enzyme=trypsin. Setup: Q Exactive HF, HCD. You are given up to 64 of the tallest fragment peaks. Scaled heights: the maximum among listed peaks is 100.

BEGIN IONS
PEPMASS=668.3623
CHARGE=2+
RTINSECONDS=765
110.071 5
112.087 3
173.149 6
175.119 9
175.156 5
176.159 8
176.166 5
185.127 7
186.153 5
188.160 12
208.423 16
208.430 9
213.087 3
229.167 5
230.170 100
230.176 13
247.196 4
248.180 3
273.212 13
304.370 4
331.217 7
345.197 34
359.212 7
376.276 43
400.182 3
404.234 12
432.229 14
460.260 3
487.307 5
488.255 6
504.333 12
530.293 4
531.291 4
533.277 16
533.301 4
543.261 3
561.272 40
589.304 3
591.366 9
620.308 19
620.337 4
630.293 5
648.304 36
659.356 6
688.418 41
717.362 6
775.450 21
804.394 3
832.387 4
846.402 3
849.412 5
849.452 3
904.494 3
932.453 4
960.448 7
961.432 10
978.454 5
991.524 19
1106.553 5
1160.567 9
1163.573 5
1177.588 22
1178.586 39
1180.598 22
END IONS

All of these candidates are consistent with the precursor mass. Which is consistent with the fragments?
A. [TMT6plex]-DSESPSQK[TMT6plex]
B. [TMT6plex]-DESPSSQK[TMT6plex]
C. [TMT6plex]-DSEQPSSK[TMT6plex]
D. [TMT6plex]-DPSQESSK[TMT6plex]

Answer: A
b and y ion matches: 13 for A, 9 for B, 8 for C and 4 for D.

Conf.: 99%
Interpreted peaks: 230.170: cleaved tag; 376.276: y1; 688.418: y4; 561.272: b3; 648.304: b4; 345.197: b1; 775.450: y5; 620.308: a4; 991.524: y7; 533.277: a3; 432.229: b2; 504.333: y2; 404.234: a2; 591.366: y3; 960.448: b7; 659.356: parent-H2O++; 630.293: b4-H2O; 487.307: y2-NH3; 832.387: b6; 932.453: a7; 904.494: y6; 804.394: a6; 400.182: internal SPSQ; 543.261: b3-H2O